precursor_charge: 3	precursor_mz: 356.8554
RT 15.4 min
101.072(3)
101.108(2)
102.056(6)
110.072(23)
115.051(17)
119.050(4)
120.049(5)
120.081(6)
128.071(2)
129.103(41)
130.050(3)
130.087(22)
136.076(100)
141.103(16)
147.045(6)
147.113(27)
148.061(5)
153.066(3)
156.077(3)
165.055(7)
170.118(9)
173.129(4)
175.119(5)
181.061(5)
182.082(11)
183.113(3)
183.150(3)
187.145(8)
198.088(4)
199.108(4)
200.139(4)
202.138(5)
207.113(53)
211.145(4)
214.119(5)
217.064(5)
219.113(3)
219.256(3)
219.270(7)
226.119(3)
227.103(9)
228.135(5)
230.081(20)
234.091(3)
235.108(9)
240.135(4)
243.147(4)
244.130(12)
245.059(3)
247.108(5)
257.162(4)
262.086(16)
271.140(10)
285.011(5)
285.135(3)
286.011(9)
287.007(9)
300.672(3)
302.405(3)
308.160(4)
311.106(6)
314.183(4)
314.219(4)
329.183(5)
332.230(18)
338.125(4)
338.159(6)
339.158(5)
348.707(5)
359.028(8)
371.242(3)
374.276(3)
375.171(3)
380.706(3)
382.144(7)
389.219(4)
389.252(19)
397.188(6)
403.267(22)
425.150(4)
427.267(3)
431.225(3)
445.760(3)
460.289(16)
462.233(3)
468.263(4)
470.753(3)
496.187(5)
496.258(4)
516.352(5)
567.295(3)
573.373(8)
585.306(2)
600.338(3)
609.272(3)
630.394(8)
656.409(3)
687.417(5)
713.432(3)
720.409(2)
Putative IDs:
#1 AYM[Oxidation]NLAK[GG]K (99%)
Precursor error: +0.9 ppm | Intensity explained: 40% | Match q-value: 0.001 | Protein's organism: Homo sapiens | Precursor neutral mass: 1067.544 Da
What each peak is: 101.108 -> imm(K) | 129.103 -> y1-H2O | 130.087 -> y1-NH3 | 136.076 -> imm(Y) | 147.113 -> y1 | 207.113 -> a2 | 235.108 -> b2 | 371.242 -> y2-H2O | 375.171 -> int. M[Oxidation]NL | 382.144 -> b3 | 389.252 -> y2 | 425.150 -> int. YM[Oxidation]N | 427.267 -> int. LAK[GG] | 460.289 -> y3 | 496.187 -> b4 | 573.373 -> y4 | 609.272 -> b5 | 687.417 -> y5

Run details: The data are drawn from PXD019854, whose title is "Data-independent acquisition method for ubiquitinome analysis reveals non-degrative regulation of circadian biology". The specimen is from Homo sapiens. The digest was prepared with trypsin. The instrument in this experiment was Q Exactive; ions were fragmented by HCD.